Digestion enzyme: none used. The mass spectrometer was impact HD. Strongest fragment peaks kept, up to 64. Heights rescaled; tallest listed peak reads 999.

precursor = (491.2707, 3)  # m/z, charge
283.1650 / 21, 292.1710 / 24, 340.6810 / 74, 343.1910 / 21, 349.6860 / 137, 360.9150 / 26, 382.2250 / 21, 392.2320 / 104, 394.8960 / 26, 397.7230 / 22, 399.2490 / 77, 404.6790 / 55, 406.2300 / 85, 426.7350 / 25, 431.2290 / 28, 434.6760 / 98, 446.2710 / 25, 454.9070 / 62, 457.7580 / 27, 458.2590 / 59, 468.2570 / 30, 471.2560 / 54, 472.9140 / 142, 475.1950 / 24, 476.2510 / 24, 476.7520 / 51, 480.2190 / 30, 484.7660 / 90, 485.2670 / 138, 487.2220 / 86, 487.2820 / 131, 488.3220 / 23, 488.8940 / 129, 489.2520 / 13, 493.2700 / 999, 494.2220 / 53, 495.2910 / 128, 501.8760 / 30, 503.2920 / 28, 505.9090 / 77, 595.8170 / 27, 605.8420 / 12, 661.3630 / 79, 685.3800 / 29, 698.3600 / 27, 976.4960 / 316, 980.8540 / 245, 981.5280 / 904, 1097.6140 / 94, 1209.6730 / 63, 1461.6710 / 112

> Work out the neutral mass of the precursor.
From (m/z − 1.00728) × 3 we get 1470.790 Da.

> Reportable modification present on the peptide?
None to report.

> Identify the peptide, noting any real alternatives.
#1 RNKPSDLGTKLQD (0.99)

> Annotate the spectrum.
503.2920  y4
661.3630  y6
976.4960  y9
399.2490  b3
292.1710  b5++
698.3600  b6
349.6860  b6++
406.2300  b7++
485.2670  b9++
1097.6140  b10
605.8420  b11++
382.2250  b3-NH3
283.1650  b5-H2O++
340.6810  b6-H2O++
397.7230  b7-NH3++
476.2510  b9-H2O++
476.7520  b9-NH3++